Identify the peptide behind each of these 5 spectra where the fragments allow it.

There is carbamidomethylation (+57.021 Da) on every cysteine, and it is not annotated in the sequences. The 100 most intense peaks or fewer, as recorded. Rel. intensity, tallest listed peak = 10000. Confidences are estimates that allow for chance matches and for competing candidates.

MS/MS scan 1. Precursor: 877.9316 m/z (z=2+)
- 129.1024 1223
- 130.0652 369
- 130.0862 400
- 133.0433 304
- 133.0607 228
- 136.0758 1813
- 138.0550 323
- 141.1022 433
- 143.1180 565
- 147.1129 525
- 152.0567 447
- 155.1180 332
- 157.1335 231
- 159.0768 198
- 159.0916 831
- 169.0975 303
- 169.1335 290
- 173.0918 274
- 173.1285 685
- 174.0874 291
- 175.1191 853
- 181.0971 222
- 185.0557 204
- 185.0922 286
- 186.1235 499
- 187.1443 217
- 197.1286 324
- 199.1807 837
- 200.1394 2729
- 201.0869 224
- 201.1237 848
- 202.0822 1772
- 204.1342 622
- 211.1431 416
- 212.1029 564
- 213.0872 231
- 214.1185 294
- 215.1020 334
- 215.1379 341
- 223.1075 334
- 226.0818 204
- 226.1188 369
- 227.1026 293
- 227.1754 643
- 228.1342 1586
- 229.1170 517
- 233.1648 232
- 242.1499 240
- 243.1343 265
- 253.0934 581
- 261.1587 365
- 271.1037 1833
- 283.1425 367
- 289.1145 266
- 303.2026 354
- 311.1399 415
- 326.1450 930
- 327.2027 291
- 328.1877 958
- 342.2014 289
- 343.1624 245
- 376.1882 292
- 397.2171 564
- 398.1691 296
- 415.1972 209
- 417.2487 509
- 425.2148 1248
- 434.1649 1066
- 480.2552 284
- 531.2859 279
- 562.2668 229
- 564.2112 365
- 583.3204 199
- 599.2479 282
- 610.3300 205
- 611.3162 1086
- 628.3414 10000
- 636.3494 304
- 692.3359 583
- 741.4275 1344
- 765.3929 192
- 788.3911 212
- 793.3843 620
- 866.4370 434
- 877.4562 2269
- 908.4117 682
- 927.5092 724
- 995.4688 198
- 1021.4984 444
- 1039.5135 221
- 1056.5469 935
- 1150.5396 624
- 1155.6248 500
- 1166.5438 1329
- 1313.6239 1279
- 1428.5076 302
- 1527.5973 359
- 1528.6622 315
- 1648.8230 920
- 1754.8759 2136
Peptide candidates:
  LLSSGFEIDTPDTFGR (probable, 90%)
Modifications: none
Backbone bonds with an ion: 8 of 15
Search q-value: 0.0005
Organism: Mus musculus
Observed mass: 1753.849 Da
Fragment assignments:
* 175.1191 = y1+
* 199.1807 = a2+
* 227.1754 = b2+
* 480.2552 = y4+
* 692.3359 = y6+
* 793.3843 = y7+
* 908.4117 = y8+
* 1021.4984 = y9+
* 1150.5396 = y10+

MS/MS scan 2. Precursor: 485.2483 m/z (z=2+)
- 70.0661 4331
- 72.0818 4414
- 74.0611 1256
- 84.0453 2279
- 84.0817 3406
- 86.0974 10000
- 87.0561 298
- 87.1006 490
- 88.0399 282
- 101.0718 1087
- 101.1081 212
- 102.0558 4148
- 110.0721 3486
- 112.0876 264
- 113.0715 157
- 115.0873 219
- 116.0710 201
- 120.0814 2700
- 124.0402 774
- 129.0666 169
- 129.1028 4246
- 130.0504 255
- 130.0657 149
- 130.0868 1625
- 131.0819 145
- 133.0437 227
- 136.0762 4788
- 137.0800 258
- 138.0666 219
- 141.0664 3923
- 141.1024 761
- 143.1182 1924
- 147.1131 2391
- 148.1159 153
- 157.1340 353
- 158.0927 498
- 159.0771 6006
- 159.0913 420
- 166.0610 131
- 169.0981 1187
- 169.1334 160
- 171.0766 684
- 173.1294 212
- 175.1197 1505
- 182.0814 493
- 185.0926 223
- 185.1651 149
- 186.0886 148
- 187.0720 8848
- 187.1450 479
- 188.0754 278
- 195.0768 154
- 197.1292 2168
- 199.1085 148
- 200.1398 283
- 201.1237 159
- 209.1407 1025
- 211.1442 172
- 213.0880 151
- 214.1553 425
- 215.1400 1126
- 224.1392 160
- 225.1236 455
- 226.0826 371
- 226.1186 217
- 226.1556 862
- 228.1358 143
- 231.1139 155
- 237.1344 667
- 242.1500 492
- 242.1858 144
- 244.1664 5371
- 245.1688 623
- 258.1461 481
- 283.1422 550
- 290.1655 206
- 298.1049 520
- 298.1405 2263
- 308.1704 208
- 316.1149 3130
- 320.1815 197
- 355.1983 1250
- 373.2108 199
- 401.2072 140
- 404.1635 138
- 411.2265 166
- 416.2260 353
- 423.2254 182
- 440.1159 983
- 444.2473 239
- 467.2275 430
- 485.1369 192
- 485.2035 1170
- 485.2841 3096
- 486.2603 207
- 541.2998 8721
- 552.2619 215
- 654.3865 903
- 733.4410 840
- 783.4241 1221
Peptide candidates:
  GEELPAEPK (secure, 99%)
Modifications: none
Backbone bonds with an ion: 7 of 8
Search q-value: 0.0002
Observed mass: 968.482 Da
Fragment assignments:
* 70.0661 = Imm-P
* 84.0453 = Imm-E-H2O
* 84.0817 = Imm-K-NH3
* 86.0974 = Imm-L/I
* 87.1006 = Imm-L/I iso1
* 101.1081 = Imm-K
* 102.0558 = Imm-E
* 129.1028 = y1-H2O+
* 130.0868 = y1-NH3+
* 141.1024 = int PA-CO
* 147.1131 = y1+
* 148.1159 = y1+ iso1
* 159.0771 = a2+
* 169.0981 = int PA
* 187.0720 = b2+
* 188.0754 = b2+ iso1
* 211.1442 = int LP
* 226.1556 = y2-H2O+
* 244.1664 = y2+
* 245.1688 = y2+ iso1
* 298.1049 = b3-H2O+
* 298.1405 = int PAE
* 316.1149 = b3+
* 355.1983 = y3-H2O+
* 373.2108 = y3+
* 411.2265 = int ELPA
* 444.2473 = y4+
* 541.2998 = y5+
* 654.3865 = y6+
* 783.4241 = y7+

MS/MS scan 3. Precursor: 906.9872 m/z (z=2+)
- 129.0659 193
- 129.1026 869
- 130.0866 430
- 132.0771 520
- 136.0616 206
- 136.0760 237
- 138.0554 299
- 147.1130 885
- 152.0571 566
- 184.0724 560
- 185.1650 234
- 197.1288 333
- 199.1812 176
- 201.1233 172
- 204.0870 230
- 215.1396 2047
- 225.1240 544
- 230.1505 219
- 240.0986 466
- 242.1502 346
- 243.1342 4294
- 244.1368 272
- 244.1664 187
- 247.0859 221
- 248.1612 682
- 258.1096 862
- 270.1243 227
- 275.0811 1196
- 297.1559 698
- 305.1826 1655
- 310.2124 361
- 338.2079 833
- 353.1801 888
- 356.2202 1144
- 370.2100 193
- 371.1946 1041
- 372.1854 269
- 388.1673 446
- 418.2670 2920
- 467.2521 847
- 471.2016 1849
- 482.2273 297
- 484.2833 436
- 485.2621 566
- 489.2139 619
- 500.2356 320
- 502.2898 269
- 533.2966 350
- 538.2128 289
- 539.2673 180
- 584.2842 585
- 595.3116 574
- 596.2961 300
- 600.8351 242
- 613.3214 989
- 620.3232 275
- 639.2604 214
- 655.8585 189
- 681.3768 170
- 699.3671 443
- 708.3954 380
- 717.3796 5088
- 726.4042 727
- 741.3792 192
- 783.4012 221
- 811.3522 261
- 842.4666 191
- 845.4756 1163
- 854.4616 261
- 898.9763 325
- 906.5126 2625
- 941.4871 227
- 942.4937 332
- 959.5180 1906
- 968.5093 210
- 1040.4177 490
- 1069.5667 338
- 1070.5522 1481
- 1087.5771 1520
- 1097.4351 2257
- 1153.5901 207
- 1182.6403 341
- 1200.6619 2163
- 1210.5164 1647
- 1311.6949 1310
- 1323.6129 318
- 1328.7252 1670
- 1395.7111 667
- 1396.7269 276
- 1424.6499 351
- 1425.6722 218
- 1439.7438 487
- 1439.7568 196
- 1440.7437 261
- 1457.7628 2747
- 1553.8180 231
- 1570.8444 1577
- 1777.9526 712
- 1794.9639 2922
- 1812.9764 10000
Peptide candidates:
  ELIEQLQNKPSDLGTK (secure, 99%)
Modifications: none
Backbone bonds with an ion: 15 of 15
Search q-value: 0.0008
Organism: Mus musculus
Observed mass: 1811.960 Da
Fragment assignments:
* 129.1026 = y1-H2O+
* 130.0866 = y1-NH3+
* 147.1130 = y1+
* 215.1396 = a2+
* 225.1240 = b2-H2O+
* 230.1505 = y2-H2O+
* 240.0986 = int EQ-H2O
* 242.1502 = int QL
* 243.1342 = b2+
* 244.1368 = b2+ iso1
* 248.1612 = y2+
* 258.1096 = int EQ
* 305.1826 = y3+
* 338.2079 = b3-H2O+
* 353.1801 = int IEQ-H2O
* 356.2202 = b3+
* 370.2100 = int QLQ
* 371.1946 = int IEQ
* 418.2670 = y4+
* 467.2521 = b4-H2O+
* 485.2621 = b4+
* 533.2966 = y5+
* 595.3116 = b5-H2O+
* 596.2961 = b5-NH3+
* 600.8351 = y11++
* 613.3214 = b5+
* 620.3232 = y6+
* 655.8585 = y12-H2O++
* 699.3671 = y7-H2O+
* 708.3954 = b6-H2O+
* 717.3796 = y7+
* 726.4042 = b6+
* 842.4666 = y15++
* 845.4756 = y8+
* 854.4616 = b7+
* 942.4937 = y9-NH3+
* 959.5180 = y9+
* 968.5093 = b8+
* 1069.5667 = y10-H2O+
* 1070.5522 = y10-NH3+
* 1087.5771 = y10+
* 1182.6403 = y11-H2O+
* 1200.6619 = y11+
* 1311.6949 = y12-NH3+
* 1328.7252 = y12+
* 1395.7111 = b12+
* 1439.7438 = y13-H2O+
* 1440.7437 = y13-H2O+ iso1
* 1457.7628 = y13+
* 1553.8180 = y14-NH3+
* 1570.8444 = y14+
* 1812.9764 = precursor+

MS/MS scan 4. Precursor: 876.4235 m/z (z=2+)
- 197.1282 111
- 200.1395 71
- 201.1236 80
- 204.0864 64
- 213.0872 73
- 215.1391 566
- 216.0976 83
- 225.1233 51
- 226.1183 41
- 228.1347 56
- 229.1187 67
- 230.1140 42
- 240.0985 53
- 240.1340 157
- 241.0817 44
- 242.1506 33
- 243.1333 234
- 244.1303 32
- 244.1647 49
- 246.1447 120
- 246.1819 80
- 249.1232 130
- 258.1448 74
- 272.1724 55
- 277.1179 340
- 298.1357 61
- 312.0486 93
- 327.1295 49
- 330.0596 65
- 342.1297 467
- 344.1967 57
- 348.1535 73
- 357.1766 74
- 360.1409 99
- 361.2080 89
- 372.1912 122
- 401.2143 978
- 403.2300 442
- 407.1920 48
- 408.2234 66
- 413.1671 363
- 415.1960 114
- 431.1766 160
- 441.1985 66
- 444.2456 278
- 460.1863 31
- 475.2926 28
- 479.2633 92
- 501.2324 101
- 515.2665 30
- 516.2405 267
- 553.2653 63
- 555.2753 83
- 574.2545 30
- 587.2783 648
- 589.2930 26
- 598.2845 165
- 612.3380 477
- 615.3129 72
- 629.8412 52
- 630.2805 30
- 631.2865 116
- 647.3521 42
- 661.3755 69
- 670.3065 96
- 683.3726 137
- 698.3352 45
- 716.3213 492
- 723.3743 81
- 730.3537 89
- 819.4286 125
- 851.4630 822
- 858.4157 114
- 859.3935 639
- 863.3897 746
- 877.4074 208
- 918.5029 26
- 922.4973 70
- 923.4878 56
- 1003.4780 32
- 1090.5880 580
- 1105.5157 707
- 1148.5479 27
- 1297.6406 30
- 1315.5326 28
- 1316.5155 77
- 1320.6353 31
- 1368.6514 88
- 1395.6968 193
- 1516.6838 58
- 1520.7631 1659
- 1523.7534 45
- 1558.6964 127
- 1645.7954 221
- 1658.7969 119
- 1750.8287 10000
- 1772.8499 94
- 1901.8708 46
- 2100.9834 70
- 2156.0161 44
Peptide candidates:
  VERVYCSEKAEEPR (uncertain, 60%)
Observed mass: 1750.832 Da
Fragment assignments:
* 201.1236 = a2+
* 229.1187 = b2+
* 272.1724 = y2+
* 401.2143 = y3+
* 647.3521 = b5+
* 858.4157 = y7+
* 1105.5157 = y9+
* 1523.7534 = y12+

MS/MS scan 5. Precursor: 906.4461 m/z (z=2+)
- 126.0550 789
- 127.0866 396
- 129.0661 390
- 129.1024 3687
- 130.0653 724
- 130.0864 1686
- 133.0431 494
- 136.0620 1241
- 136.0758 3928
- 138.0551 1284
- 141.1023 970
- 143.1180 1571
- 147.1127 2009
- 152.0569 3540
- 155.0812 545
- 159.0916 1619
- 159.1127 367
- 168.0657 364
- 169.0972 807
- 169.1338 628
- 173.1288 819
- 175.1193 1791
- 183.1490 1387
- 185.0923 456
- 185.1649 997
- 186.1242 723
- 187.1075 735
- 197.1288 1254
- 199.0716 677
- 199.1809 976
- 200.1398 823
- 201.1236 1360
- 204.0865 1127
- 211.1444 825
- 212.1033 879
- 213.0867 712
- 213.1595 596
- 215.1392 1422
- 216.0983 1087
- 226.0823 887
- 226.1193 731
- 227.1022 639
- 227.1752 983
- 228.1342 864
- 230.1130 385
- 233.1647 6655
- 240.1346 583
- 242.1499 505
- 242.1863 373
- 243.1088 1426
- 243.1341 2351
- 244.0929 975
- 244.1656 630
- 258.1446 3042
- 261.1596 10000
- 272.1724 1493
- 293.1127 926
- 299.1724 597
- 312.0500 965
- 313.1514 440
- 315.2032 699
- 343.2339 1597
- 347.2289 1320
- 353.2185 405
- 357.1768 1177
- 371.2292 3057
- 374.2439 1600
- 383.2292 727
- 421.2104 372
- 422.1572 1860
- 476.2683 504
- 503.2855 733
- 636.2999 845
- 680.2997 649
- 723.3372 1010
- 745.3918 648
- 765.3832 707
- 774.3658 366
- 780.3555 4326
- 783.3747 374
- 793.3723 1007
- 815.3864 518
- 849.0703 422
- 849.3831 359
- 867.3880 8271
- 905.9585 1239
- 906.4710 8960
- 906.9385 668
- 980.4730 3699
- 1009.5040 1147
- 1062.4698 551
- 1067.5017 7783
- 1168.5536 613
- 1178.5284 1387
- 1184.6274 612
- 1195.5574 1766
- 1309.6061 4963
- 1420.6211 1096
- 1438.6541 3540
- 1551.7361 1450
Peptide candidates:
  FLLENQSLSGSCESLK (secure, 99%)
Modifications: only the fixed ones
Backbone bonds with an ion: 13 of 15
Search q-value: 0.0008
Organism: Mus musculus
Observed mass: 1810.878 Da
Fragment assignments:
* 129.1024 = y1-H2O+
* 130.0864 = y1-NH3+
* 133.0431 = Imm-C(cam)
* 147.1127 = y1+
* 173.1288 = int SL-CO
* 199.1809 = int LL-CO
* 201.1236 = int SL
* 215.1392 = int LE-CO
* 216.0983 = int QS
* 226.0823 = int EN-H2O
* 227.1752 = int LL
* 233.1647 = a2+
* 240.1346 = int LSG-H2O
* 242.1863 = y2-H2O+
* 243.1088 = int NQ
* 243.1341 = int LE
* 244.0929 = int EN
* 258.1446 = int LSG
* 261.1596 = b2+
* 347.2289 = y3+
* 357.1768 = int LEN
* 374.2439 = b3+
* 476.2683 = y4+
* 503.2855 = b4+
* 636.2999 = y5+
* 723.3372 = y6+
* 745.3918 = b6+
* 780.3555 = y7+
* 815.3864 = b7-NH3+
* 849.3831 = y8-H2O+
* 867.3880 = y8+
* 980.4730 = y9+
* 1067.5017 = y10+
* 1178.5284 = y11-NH3+
* 1195.5574 = y11+
* 1309.6061 = y12+
* 1420.6211 = y13-H2O+
* 1438.6541 = y13+
* 1551.7361 = y14+

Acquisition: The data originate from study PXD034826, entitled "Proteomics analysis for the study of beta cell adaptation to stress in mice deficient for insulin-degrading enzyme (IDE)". The sample comes from Mus musculus. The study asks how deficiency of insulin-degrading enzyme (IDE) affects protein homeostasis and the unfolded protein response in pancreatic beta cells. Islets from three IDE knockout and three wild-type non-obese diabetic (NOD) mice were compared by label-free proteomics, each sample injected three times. The protein sample was treated with trypsin for digestion. Tandem mass spectra were obtained on timsTOF. The peak lists were processed by MaxQuant, which moves fragments of known charge to their 1+ m/z.